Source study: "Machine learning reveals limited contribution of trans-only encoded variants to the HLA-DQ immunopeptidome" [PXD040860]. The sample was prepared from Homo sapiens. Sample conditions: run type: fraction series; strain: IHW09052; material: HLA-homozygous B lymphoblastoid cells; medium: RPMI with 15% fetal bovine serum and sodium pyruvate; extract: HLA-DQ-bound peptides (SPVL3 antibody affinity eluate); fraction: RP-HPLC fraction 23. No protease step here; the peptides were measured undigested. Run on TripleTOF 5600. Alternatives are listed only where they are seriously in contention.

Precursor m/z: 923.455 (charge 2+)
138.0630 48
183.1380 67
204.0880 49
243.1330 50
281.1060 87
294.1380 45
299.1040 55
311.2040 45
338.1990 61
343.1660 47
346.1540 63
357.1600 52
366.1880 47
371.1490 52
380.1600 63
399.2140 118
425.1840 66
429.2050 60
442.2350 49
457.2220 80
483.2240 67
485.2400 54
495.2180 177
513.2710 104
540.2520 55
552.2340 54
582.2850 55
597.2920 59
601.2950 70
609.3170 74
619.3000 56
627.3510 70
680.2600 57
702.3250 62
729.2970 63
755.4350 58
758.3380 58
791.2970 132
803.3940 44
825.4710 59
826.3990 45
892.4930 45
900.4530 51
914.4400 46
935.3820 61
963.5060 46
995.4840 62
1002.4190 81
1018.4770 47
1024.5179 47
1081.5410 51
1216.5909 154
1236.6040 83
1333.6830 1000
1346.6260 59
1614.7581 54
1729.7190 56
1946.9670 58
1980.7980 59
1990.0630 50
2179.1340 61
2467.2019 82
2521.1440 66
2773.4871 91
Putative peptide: DPGGSVPSGEASAAFERLV
Match confidence: toss-up
Alternative assignments: none found
Ion assignments:
495.22 b6-H2O
892.49 y8
914.44 precursor-H2O 2+
1236.60 y12
1333.68 y13